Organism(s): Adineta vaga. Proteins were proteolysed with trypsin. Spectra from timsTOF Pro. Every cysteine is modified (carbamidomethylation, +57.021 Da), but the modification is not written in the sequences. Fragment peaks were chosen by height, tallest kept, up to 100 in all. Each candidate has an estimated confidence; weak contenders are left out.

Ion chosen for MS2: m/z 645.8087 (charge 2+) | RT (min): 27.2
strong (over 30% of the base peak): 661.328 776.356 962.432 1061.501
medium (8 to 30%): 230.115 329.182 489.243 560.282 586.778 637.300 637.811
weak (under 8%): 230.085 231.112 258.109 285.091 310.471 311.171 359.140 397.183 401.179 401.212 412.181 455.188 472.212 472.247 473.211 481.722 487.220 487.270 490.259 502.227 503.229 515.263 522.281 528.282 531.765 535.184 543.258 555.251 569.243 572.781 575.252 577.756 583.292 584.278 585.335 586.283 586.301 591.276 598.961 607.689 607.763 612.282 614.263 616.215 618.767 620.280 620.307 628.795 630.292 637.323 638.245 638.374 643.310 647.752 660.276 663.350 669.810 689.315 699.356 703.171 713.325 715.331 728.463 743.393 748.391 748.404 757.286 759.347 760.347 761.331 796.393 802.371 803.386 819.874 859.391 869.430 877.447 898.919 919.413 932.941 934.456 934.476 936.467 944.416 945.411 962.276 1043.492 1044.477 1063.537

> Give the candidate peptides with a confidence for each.
TQVWDTAGQER 99%

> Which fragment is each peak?
230.115 = b2+, 258.109 = int QE, 311.171 = b3-H2O+, 329.182 = b3+, 472.212 = y4-NH3+, 473.211 = y8-NH3++, 481.722 = y8++, 487.270 = a4+, 489.243 = y4+, 502.227 = int VWDT, 515.263 = b4+, 543.258 = y5-NH3+, 560.282 = y5+, 586.283 = y10-H2O++, 586.778 = y10-NH3++, 612.282 = b5-H2O+, 630.292 = b5+, 637.300 = precursor-NH3++, 643.310 = y6-H2O+, 661.328 = y6+, 713.325 = b6-H2O+, 776.356 = y7+, 802.371 = b7+, 859.391 = b8+, 944.416 = y8-H2O+, 945.411 = y8-NH3+, 962.432 = y8+, 1043.492 = y9-H2O+, 1044.477 = y9-NH3+, 1061.501 = y9+

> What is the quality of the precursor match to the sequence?
The calculated m/z equals 645.8073; accordingly, the error equals +2.2 ppm.

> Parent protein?
Uncharacterized protein (XAT740_LOCUS13765, A0A814HLP8, Adineta ricciae), residues 248 to 258; the same sequence is also encoded elsewhere (other genes: 12).

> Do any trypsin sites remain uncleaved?
Missed sites: 0.